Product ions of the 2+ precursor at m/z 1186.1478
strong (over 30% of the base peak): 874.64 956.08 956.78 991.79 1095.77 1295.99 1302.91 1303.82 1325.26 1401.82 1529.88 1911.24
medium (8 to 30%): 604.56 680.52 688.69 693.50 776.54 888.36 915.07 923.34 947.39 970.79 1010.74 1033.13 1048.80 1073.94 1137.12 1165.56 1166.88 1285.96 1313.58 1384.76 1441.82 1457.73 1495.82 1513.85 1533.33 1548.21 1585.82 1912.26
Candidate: YIIAPNGLQVGEEIVSGNSVAIK [90%]
Formula: C106H175N27O34
Error: +0.7 ppm
Explained intensity: 49%
Neutral mass: 2370.281 Da
Stretches of unproven order: Y1-I3, P5-L8, G11-E13, V15-S16, G17-K23
Peak labels:
mz,ion
1302.91,y13
956.08,y19 2+
991.79,y20 2+
1911.24,y19
1303.82,y13 13C
1401.82,y14
1529.88,y15
1095.77,y22-H2O 2+
874.64,y9
1912.26,y19 13C
1384.76,b13
970.79,b9
688.69,y7
947.39,y19-H2O 2+

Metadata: Organisms in this study: Bathymodiolus thermophilus and Bathymodiolus azoricus. Sample conditions: material: gill tissue. Enzymatic digestion was performed using trypsin. Fragment tolerance: 0.5 m/z.